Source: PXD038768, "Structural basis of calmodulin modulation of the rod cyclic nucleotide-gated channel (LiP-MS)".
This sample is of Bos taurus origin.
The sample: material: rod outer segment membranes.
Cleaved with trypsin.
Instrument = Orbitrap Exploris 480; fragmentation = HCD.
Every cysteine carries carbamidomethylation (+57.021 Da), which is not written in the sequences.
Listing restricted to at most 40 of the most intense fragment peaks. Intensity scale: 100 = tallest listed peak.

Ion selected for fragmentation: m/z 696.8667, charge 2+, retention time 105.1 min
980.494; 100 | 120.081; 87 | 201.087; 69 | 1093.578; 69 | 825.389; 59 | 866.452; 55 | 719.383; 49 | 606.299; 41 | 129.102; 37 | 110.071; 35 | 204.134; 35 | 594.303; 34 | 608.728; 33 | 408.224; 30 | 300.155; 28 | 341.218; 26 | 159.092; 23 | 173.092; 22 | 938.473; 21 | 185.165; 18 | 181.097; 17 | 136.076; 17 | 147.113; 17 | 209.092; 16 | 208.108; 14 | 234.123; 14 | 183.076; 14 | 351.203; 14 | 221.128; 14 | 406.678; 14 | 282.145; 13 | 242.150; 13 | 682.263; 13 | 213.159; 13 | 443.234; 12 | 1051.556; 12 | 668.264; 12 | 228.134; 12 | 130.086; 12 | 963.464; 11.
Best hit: EAVLNFLYNGPR - 99%
Molecular formula: C64H97N17O18 | Theoretical neutral mass: 1391.7197 Da | Precursor error: -0.6 ppm | Share of listed intensity explained: 55% | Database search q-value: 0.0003 | Source protein: Retinal-specific phospholipid-transporting ATPase ABCA4 (ABCA4, F1MWM0) | Specificity: one end was not made by the enzyme
Annotation:
120.081: F immonium
136.076: Y immonium
173.092: a2
183.076: b2-H2O
185.165: int VL-CO
201.087: b2
213.159: int VL
228.134: int LN
282.145: b3-H2O
300.155: b3
443.234: y4
606.299: y5
719.383: y6
866.452: y7
963.464: y8-NH3
980.494: y8
1093.578: y9